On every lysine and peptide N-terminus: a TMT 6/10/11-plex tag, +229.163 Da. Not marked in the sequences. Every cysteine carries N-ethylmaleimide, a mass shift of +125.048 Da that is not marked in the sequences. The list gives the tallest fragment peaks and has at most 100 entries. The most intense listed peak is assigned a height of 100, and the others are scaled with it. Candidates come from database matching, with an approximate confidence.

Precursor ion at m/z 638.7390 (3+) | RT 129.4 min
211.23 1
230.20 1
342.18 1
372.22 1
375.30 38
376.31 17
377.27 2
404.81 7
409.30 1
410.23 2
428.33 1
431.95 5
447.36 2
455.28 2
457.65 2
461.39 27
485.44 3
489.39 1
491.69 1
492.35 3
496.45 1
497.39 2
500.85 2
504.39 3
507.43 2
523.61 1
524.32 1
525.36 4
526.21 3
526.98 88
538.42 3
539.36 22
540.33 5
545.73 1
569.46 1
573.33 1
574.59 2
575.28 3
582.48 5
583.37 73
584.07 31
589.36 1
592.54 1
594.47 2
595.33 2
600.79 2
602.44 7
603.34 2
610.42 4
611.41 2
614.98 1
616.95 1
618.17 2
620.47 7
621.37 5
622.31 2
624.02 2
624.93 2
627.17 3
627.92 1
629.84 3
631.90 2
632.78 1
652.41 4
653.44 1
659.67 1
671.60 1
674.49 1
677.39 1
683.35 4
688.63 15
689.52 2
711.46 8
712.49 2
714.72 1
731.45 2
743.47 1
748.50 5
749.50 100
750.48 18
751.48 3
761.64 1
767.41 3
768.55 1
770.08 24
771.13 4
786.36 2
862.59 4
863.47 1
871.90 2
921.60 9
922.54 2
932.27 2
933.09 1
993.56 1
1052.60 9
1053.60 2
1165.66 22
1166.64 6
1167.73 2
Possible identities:
- LSAPLPIMLPLYK [0.99]
Calculated monoisotopic mass: 1913.1830 Da
Intensity explained: 75%
Bond coverage: 8 of 12
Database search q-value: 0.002
Protein: Glycerol-3-phosphate dehydrogenase, mitochondrial (Gpd2, Q64521)
Taxon: Mus musculus
Neutral mass: 1913.195 Da
Termini: one end was not made by the enzyme
Ions assigned:
- 375.30: y(4)++
- 376.31: y(1)
- 377.27: y(1) M+1
- 404.81: b(6)++
- 431.95: y(5)++
- 461.39: b(7)++
- 497.39: y(6)++
- 526.98: b(8)++
- 539.36: y(2)
- 540.33: y(2) M+1
- 583.37: b(9)++
- 602.44: y(8)++
- 631.90: b(10)++
- 652.41: y(3)
- 653.44: y(3) M+1
- 688.63: b(11)++
- 711.46: b(5)
- 712.49: b(5) M+1
- 749.50: y(4)
- 750.48: y(4) M+1
- 770.08: b(12)++
- 862.59: y(5)
- 863.47: y(5) M+1
- 921.60: b(7)
- 922.54: b(7) M+1
- 1052.60: b(8)
- 1053.60: b(8) M+1
- 1165.66: b(9)
- 1166.64: b(9) M+1

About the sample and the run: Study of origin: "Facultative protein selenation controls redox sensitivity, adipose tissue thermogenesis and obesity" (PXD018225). Origin (species): Mus musculus. Digest: trypsin. The peptide ions were fragmented by CID; the mass spectrometer was LTQ Orbitrap Velos. Fragment masses are of low resolution, good to about 0.5 m/z.